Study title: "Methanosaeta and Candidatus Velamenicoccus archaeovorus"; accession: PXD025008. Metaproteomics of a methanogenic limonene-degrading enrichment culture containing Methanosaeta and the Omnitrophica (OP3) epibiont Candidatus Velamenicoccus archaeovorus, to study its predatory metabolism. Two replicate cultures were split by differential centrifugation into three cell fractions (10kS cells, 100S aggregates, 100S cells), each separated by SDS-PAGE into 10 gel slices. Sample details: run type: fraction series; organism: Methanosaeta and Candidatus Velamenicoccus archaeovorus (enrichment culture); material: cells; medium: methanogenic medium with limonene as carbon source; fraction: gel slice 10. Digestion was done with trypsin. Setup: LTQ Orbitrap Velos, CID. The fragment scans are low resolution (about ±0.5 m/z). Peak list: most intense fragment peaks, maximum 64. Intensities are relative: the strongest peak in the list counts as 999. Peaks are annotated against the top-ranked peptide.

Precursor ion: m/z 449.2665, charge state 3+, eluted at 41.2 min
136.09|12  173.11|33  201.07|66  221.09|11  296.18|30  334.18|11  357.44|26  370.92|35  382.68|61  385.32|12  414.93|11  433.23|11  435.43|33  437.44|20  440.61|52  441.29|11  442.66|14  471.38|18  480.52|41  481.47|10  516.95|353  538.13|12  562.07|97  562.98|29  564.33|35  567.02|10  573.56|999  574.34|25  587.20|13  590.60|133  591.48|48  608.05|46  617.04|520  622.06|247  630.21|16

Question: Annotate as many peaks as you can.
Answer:
370.92,y7(2+)
435.43,y8(2+)
516.95,y9(2+)
573.56,y10(2+)
382.68,y10(3+)
617.04,y11(2+)
201.07,b2
296.18,b3-18
173.11,a2

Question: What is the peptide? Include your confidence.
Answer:
1) LSIYEGGLKPIR (confidence 99%)

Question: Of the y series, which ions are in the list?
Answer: y7, y8, y9, y10 and y11.

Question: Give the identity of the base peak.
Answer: m/z 573.56 is labelled y10(2+), which refers to the last 10 residues (IYEGGLKPIR), charge 2+.

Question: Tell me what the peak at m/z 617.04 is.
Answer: The peak at m/z 617.04 is the ion y11(2+), which here means the last 11 residues (SIYEGGLKPIR), charge 2+.